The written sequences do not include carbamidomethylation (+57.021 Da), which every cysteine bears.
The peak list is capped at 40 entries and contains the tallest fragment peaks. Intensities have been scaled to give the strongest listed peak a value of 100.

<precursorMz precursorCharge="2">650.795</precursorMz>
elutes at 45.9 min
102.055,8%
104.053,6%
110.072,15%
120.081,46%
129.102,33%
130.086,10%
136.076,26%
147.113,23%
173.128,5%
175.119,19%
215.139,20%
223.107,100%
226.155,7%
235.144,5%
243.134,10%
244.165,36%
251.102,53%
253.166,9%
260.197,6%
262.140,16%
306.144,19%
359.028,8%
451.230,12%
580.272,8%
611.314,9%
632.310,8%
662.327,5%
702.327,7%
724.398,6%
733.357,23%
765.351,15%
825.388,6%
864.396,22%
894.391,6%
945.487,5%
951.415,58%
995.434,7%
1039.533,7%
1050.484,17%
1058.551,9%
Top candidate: TGFMMTGANSQR (90%)
Mods: none | Chemical formula: C52H85N17O18S2 | Cleavages seen: 5 of 11 | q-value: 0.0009 | Residues whose order the peaks leave open: T1-F3, G7-Q11
Matched peaks:
ion	m/z
immonium F	120.081
y7	733.357
y8	864.396
y1	175.119
b3	306.144
y6	632.310
y9	995.434
immonium M	104.053

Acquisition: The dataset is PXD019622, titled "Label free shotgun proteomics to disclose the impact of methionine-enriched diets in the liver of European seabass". The sample was taken from Dicentrarchus labrax. The sample: material: liver; time: 85 days of feeding. Proteins were digested with trypsin. What were the spectra measured on? Q Exactive.